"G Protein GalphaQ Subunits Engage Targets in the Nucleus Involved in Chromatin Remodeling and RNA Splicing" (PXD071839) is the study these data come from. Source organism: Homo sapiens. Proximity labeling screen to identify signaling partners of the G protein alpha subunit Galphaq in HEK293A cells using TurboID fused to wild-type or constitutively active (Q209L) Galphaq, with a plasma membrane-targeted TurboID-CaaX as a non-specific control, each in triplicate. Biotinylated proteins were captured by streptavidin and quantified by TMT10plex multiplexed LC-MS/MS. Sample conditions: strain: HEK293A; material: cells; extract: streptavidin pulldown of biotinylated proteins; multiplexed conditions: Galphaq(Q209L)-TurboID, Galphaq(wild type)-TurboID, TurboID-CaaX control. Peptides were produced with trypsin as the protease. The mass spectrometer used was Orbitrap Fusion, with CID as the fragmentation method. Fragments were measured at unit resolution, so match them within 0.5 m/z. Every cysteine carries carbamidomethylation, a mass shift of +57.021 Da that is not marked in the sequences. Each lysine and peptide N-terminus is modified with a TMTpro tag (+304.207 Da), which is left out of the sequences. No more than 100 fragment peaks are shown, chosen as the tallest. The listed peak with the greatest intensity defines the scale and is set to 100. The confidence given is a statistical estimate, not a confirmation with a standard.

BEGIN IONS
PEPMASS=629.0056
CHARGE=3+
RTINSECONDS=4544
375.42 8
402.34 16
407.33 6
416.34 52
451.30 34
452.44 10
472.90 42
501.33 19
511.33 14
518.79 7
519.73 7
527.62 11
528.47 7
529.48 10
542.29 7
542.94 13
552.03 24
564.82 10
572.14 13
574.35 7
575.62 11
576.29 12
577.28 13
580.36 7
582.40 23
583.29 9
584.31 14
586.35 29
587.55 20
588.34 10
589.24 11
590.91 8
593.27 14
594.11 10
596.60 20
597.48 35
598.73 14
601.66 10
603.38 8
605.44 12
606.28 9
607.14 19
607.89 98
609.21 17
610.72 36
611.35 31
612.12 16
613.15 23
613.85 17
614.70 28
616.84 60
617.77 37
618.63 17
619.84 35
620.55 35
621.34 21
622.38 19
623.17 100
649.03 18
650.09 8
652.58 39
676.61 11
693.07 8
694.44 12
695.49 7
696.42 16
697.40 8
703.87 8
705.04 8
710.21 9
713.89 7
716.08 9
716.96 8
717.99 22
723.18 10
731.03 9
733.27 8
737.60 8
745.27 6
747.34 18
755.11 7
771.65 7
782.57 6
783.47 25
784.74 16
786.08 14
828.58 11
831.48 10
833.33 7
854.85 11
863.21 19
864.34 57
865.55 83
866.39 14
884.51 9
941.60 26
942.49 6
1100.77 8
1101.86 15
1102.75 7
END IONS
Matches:
1) STNSHLGTSNMK [0.99]
Formula: C66[13C]14H135N19[15N]4O26S; Calculated mass: 1884.0020 Da; Precursor error: -3.7 ppm; Explained intensity: 29%; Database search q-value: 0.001; Species: Homo sapiens
Matched peaks:
451.30  y1
582.40  y2
696.42  y3
783.47  y4
884.51  y5
941.60  y6
596.60  y8^2
747.34  y11^2
694.44  b4
831.48  b5
416.34  b5^2
472.90  b6^2
501.33  b7^2
552.03  b8^2
652.58  b10^2
717.99  b11^2
518.79  y7-18^2
623.17  prec-18^3
452.44  y1 isotope
583.29  y2 isotope
695.49  b4 isotope
697.40  y3 isotope
942.49  y6 isotope